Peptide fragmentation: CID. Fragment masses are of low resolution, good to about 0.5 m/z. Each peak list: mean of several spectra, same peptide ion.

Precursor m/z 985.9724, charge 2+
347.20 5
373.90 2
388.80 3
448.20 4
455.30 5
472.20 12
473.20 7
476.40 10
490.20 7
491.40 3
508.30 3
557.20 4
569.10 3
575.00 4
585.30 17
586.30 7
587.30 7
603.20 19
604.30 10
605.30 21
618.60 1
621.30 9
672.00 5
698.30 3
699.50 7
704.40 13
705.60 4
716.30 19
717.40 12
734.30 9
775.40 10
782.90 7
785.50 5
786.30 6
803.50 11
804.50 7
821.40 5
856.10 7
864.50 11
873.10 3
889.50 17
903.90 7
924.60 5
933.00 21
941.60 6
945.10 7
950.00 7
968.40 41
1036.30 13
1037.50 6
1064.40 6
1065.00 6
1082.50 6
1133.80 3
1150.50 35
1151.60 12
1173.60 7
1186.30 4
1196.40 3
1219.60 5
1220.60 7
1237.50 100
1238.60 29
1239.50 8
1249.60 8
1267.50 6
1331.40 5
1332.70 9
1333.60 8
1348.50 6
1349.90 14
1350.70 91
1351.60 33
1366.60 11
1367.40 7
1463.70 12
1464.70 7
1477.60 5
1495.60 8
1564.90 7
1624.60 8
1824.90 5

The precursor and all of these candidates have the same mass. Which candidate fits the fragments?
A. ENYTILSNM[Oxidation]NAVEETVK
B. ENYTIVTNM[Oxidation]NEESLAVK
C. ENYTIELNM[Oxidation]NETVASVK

It's A: ENYTILSNM[Oxidation]NAVEETVK.

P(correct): 99%
Matched peaks:
347.20: y3 +TVK
476.40: y4 +E
605.30: y5 +E
704.40: y6 +V
775.40: y7 +A
889.50: y8 +N
1036.30: y9 +M[Oxidation]
1150.50: y10 +N
1237.50: y11 +S
1350.70: y12 +L
1463.70: y13 +I
1564.90: y14 +T
782.90: y14++
864.50: y15++ +Y
508.30: b4
621.30: b5 +I
734.30: b6 +L
821.40: b7 +S
1082.50: b9 +NM[Oxidation]
1196.40: b10 +N
1267.50: b11 +A
1366.60: b12 +V
1495.60: b13 +E
1624.60: b14 +E
1219.60: y11-H2O
1220.60: y11-NH3
1332.70: y12-H2O
490.20: b4-H2O
603.20: b5-H2O
716.30: b6-H2O
803.50: b7-H2O
1064.40: b9-H2O
1249.60: b11-H2O
1477.60: b13-H2O
705.60: y6 isotope
1037.50: y9 isotope
1151.60: y10 isotope
1238.60: y11 isotope
1351.60: y12 isotope
1367.40: b12 isotope
1464.70: y13 isotope